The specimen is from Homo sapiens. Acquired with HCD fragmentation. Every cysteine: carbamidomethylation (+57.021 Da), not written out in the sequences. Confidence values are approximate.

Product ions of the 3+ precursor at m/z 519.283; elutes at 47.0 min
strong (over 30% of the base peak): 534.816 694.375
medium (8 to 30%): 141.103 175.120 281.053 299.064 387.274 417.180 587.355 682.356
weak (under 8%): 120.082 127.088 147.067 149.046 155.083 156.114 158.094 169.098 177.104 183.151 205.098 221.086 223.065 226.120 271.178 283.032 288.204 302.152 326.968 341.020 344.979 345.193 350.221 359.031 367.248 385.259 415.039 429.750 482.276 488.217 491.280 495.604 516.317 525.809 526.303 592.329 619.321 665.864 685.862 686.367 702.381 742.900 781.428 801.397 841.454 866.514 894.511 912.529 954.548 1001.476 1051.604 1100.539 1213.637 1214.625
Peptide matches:
1. APGFDPLRDAEVLR (99%)
Mods: none | Molecular formula: C69H110N20O21 | Protein match: Annexin A11 (ANXA11, P50995) | Location: 197-210 | Neutral mass: 1554.827 Da
Explained peaks:
| m/z | ion |
|---|---|
| 175.120 | y1 |
| 288.204 | y2 |
| 387.274 | y3 |
| 516.317 | y4 |
| 587.355 | y5 |
| 702.381 | y6 |
| 429.750 | y7^2 |
| 534.816 | y9^2 |
| 592.329 | y10^2 |
| 665.864 | y11^2 |
| 694.375 | y12^2 |
| 742.900 | y13^2 |
| 495.604 | y13^3 |
| 169.098 | b2 |
| 226.120 | b3 |
| 488.217 | b5 |
| 158.094 | y1-NH3 |
| 271.178 | y2-NH3 |
| 841.454 | y7-NH3 |
| 954.548 | y8-NH3 |
| 1051.604 | y9-NH3 |
| 525.809 | y9-H2O^2 |
| 526.303 | y9-NH3^2 |
| 685.862 | y12-NH3^2 |
| 682.356 | b13-H2O^2 |
| 141.103 | a2 |
| 127.088 | PG-CO internal |
| 155.083 | PG internal |
| 177.104 | GF-CO internal |
| 205.098 | GF internal |
| 302.152 | PGF internal |
| 367.248 | PLR internal |
| 417.180 | PGFD internal |
| 482.276 | DPLR internal |
| 120.082 | F immonium |